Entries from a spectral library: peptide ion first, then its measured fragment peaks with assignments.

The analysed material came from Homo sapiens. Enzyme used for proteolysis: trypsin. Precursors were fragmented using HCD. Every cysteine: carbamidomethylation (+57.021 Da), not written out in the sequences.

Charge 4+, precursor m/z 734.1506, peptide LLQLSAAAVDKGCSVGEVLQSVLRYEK
101.071,"49" (immonium Q)
104.053,"5"
120.081,"10"
129.102,"20" (y1-H2O)
130.086,"8" (y1-NH3)
131.118,"6"
136.076,"8" (immonium Y)
147.113,"16" (y1)
159.076,"9" (int(SA))
173.128,"12" (int(LS-CO))
197.128,"13"
199.180,"100" (a2)
201.123,"17" (int(LS))
214.155,"27" (int(LQ-CO))
225.123,"8"
227.175,"43" (b2)
229.118,"9" (int(EV))
230.113,"9" (int(SAA))
242.149,"39" (int(LQ))
254.149,"7"
286.140,"6" (int(AVD))
301.151,"11" (int(DKG))
312.153,"6"
329.181,"8" (int(QLS))
355.233,"42" (b3)
365.181,"6"
382.207,"7"
383.189,"9"
400.218,"8" (int(QLSA))
454.229,"11"
525.268,"7"
557.292,"6"
568.328,"8" (y9 2+)
595.321,"7" (y4)
673.105,"15"
673.354,"18"
673.604,"16"
708.402,"11" (y5)
710.895,"7" (y12 2+)
722.710,"7" (y19 3+)
743.451,"6"
746.391,"14" (y20 3+)
770.071,"13" (y21 3+)
770.403,"20" (y21 3+ isotope)
793.749,"16" (y22 3+)
800.470,"18"
807.475,"7" (y6)
822.760,"34" (y23 3+)
860.456,"30" (y24 3+)
894.504,"27" (y7)
897.139,"16"
897.468,"35"
903.143,"9" (y25 3+)
912.469,"19" (y16 2+)
932.413,"7"
976.515,"14" (y17 2+)
1022.562,"23" (y8)
1034.032,"19" (y18 2+)
1083.556,"14" (y19 2+)
1119.082,"13" (y20 2+)
1135.647,"15" (y9)
1154.601,"8" (y21 2+)
1190.117,"5" (y22 2+)
1233.640,"16" (y23 2+)
Certainty: 99%